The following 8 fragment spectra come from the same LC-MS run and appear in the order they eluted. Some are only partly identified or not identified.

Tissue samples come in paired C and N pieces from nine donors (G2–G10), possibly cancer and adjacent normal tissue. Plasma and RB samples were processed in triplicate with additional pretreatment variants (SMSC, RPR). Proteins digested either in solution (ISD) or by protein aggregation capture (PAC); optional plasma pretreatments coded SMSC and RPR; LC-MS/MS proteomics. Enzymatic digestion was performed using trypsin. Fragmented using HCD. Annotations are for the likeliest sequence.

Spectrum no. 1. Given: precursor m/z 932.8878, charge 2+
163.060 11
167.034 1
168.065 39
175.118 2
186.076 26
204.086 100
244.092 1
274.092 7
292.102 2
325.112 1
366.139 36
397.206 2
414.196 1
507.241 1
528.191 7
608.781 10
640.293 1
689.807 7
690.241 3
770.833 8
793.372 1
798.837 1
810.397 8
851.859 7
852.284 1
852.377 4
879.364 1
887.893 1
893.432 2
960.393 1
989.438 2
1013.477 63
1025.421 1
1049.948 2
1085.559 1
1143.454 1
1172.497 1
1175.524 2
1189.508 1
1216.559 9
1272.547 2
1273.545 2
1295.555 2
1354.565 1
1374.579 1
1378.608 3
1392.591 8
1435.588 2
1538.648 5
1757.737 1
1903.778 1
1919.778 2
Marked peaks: 397.206 -> y3; 640.293 -> y5; 414.196 -> b4; 168.065 -> HexNAc-2H2O oxonium; 186.076 -> HexNAc-H2O oxonium; 204.086 -> HexNAc oxonium; 366.139 -> HexHexNAc oxonium; 507.241 -> Y1^2; 528.191 -> Hex2HexNAc oxonium; 608.781 -> Y2^2; 689.807 -> Y3^2; 770.833 -> Y4^2; 810.397 -> Y0; 851.859 -> Y5^2; 1013.477 -> Y1; 1216.559 -> Y2; 1378.608 -> Y3; 244.092 -> int. NE
Top hit: GINESYK plus an N-glycan near 1054 Da; its composition is open 90%
Precursor neutral mass: 1863.761 Da

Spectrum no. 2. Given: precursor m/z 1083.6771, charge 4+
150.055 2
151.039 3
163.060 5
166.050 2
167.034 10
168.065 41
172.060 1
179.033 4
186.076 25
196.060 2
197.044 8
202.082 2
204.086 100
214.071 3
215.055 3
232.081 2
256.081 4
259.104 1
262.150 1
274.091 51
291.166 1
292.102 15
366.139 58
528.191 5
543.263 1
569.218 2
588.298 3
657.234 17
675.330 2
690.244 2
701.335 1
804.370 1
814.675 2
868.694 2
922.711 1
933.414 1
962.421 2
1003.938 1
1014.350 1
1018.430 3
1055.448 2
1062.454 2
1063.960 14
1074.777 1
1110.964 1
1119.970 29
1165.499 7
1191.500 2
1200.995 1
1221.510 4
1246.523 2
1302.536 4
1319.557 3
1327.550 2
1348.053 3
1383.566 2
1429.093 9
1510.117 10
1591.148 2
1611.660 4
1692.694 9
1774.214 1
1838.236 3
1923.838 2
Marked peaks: 291.166 -> y3; 588.298 -> y6; 675.330 -> y7; 804.370 -> y8; 933.414 -> y9; 1062.454 -> y10; 1191.500 -> y11; 1319.557 -> y12; 1302.536 -> y12-17; 168.065 -> HexNAc-2H2O oxonium; 186.076 -> HexNAc-H2O oxonium; 204.086 -> HexNAc oxonium; 366.139 -> HexHexNAc oxonium; 528.191 -> Hex2HexNAc oxonium; 814.675 -> Y2^3; 868.694 -> Y3^3; 922.711 -> Y4^3; 1018.430 -> Y0^2; 1119.970 -> Y1^2; 1221.510 -> Y2^2; 1383.566 -> Y4^2
Top hit: ENGTDTVQEEEESPAEGSK plus an N-glycan near 2296 Da; its composition is open 90%
Precursor neutral mass: 4330.679 Da

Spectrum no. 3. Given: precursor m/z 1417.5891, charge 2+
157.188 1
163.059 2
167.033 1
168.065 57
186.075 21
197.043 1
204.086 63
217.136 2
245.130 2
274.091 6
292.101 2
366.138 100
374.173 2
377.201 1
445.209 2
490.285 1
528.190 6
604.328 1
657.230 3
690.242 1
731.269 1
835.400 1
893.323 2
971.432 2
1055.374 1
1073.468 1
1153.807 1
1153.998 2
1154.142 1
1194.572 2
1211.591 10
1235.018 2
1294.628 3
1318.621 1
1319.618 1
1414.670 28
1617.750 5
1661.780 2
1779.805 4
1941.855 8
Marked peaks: 377.201 -> y3; 490.285 -> y4; 604.328 -> y5; 245.130 -> b2; 374.173 -> b3; 445.209 -> b4; 835.400 -> b7; 217.136 -> a2; 168.065 -> HexNAc-2H2O oxonium; 186.075 -> HexNAc-H2O oxonium; 204.086 -> HexNAc oxonium; 366.138 -> HexHexNAc oxonium; 528.190 -> Hex2HexNAc oxonium; 971.432 -> Y4^2; 1211.591 -> Y0; 1414.670 -> Y1; 1617.750 -> Y2; 1779.805 -> Y3; 1941.855 -> Y4
Top hit: MLEAYNLTEK with an N-glycan of about 1623 Da, composition not settled 90%
Precursor neutral mass: 2833.164 Da

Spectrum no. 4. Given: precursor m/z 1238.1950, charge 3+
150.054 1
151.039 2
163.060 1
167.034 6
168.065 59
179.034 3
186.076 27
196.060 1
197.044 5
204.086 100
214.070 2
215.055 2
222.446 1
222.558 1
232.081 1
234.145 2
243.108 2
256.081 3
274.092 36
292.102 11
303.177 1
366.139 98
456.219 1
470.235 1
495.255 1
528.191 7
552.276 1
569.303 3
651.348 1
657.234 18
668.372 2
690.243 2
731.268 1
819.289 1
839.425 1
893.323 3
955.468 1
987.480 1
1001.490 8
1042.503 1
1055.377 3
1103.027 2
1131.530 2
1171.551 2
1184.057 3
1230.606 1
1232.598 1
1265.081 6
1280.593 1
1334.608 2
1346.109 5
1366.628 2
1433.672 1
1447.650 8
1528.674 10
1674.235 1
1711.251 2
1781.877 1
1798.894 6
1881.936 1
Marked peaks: 234.145 -> y2; 495.255 -> y4; 839.425 -> y8; 1131.530 -> y10; 1230.606 -> y11; 456.219 -> b4; 569.303 -> b5; 668.372 -> b6; 552.276 -> b5-17; 651.348 -> b6-17; 168.065 -> HexNAc-2H2O oxonium; 186.076 -> HexNAc-H2O oxonium; 204.086 -> HexNAc oxonium; 274.092 -> NeuAc-H2O oxonium; 292.102 -> NeuAc oxonium; 366.139 -> HexHexNAc oxonium; 528.191 -> Hex2HexNAc oxonium; 657.234 -> HexHexNAcNeuAc oxonium; 1001.490 -> Y1^2; 1103.027 -> Y2^2; 1184.057 -> Y3^2; 1265.081 -> Y4^2; 1346.109 -> Y5^2; 1798.894 -> Y0; 243.108 -> int. NQ; 470.235 -> int. NQNL
Top hit: VNQNLVYESGSLN(HexNAc4Hex5NeuAc1)FSK 90%
Elemental formula: C152H242N26O80 | Calculated monoisotopic mass: 3711.5668 Da | Bond coverage: 6 of 15 | Precursor neutral mass: 3711.563 Da | Order not shown by the fragments: V1-N4, Y7-E8, S9-L12, N13-F14, S15-K16

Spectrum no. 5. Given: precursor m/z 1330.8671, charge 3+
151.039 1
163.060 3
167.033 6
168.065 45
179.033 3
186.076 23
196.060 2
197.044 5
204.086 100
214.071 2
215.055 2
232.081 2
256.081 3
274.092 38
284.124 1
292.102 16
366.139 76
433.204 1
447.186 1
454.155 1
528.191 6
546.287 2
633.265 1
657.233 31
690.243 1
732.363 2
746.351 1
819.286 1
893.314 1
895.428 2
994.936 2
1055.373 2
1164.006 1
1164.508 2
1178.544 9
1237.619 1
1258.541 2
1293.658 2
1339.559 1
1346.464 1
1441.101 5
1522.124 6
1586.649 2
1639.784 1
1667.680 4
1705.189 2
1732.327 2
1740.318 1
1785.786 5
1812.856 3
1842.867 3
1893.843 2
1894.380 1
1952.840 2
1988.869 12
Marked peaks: 433.204 -> y4; 546.287 -> y5; 732.363 -> y6; 895.428 -> y7; 1178.544 -> y10; 168.065 -> HexNAc-2H2O oxonium; 186.076 -> HexNAc-H2O oxonium; 204.086 -> HexNAc oxonium; 274.092 -> NeuAc-H2O oxonium; 292.102 -> NeuAc oxonium; 366.139 -> HexHexNAc oxonium; 528.191 -> Hex2HexNAc oxonium; 657.233 -> HexHexNAcNeuAc oxonium; 994.936 -> Y1^2; 1339.559 -> Y5^2; 1785.786 -> Y0; 1988.869 -> Y1; 284.124 -> int. PGE; 447.186 -> int. PGEY; 633.265 -> int. PGEYW; 746.351 -> int. PGEYWL
Top hit: N(HexNAc4Hex5NeuAc2)YC(cam)GLPGEYWLGNDK 90%
Elemental formula: C164H248N26O86S | Calculated monoisotopic mass: 3989.5553 Da | Bond coverage: 5 of 14 | Precursor neutral mass: 3989.579 Da | Order not shown by the fragments: N1-L5, P6-E8, G12-K15

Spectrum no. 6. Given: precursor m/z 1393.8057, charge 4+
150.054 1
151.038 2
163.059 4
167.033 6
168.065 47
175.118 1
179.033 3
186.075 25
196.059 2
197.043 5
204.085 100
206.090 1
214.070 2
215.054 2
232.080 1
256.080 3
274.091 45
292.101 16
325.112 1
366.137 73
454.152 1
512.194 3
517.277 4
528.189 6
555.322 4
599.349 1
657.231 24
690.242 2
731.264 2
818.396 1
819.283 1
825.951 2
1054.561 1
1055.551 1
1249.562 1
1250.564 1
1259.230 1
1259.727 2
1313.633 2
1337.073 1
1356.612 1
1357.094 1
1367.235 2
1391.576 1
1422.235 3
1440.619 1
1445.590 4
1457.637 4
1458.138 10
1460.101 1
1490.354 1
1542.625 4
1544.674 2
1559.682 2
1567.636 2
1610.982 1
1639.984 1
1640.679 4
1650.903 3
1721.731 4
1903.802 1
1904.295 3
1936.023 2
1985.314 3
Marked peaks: -
Top hit: unidentified
Precursor neutral mass: 5571.194 Da

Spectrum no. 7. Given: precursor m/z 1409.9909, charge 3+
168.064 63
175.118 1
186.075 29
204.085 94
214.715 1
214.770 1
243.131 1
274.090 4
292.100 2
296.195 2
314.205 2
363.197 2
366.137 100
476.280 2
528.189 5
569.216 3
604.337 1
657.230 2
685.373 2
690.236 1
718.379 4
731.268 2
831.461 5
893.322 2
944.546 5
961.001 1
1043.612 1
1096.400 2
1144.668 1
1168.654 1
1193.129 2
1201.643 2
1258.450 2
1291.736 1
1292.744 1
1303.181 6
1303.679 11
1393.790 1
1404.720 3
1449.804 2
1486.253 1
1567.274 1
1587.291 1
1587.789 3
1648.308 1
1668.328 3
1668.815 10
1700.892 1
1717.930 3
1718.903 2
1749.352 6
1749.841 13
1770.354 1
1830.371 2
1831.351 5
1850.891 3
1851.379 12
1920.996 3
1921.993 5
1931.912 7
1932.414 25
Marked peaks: 175.118 -> y1; 363.197 -> y3; 476.280 -> y4; 604.337 -> y5; 718.379 -> y6; 831.461 -> y7; 944.546 -> y8; 1043.612 -> y9; 1144.668 -> y10; 1291.736 -> y11; 1449.804 -> y13; 1717.930 -> y16; 314.205 -> b3; 685.373 -> b6; 1700.892 -> y16-17; 296.195 -> b3-18; 168.064 -> HexNAc-2H2O oxonium; 186.075 -> HexNAc-H2O oxonium; 204.085 -> HexNAc oxonium; 366.137 -> HexHexNAc oxonium; 528.189 -> Hex2HexNAc oxonium; 1201.643 -> Y0^2; 1303.181 -> Y1^2; 1404.720 -> Y2^2; 243.131 -> int. LE; 1292.744 -> y11+i; 1303.679 -> Y1^2+i
Top hit: LSLLEEPGNGTFTVILNQLTSR plus an N-glycan near 1826 Da; its composition is open 90%
Precursor neutral mass: 4226.951 Da

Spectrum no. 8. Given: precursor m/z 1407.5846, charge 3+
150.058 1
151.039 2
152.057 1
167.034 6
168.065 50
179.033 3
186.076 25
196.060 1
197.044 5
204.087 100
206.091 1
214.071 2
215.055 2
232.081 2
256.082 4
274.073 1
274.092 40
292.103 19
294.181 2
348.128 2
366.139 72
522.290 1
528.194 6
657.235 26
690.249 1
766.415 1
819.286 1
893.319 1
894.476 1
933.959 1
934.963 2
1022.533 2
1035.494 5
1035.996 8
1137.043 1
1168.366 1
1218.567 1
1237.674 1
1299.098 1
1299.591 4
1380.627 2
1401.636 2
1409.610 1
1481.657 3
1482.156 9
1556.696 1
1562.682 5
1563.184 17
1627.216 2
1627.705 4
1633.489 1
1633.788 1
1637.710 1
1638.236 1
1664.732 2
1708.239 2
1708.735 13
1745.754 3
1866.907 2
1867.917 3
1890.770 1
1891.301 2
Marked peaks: 294.181 -> y2; 522.290 -> y4; 766.415 -> y6; 894.476 -> y7; 1022.533 -> y8; 1556.696 -> b14-17; 168.065 -> HexNAc-2H2O oxonium; 186.076 -> HexNAc-H2O oxonium; 204.087 -> HexNAc oxonium; 366.139 -> HexHexNAc oxonium; 528.194 -> Hex2HexNAc oxonium; 933.959 -> Y0^2; 1035.494 -> Y1^2; 1137.043 -> Y2^2; 1299.098 -> Y4^2; 1866.907 -> Y0; 1035.996 -> Y1^2+i; 1867.917 -> Y0+i
Top hit: LGAC(cam)NDTLQQLMEVFK plus an N-glycan near 2353 Da; its composition is open, taking the precursor as the M+1 isotope peak 90%
Precursor neutral mass: 4219.732 Da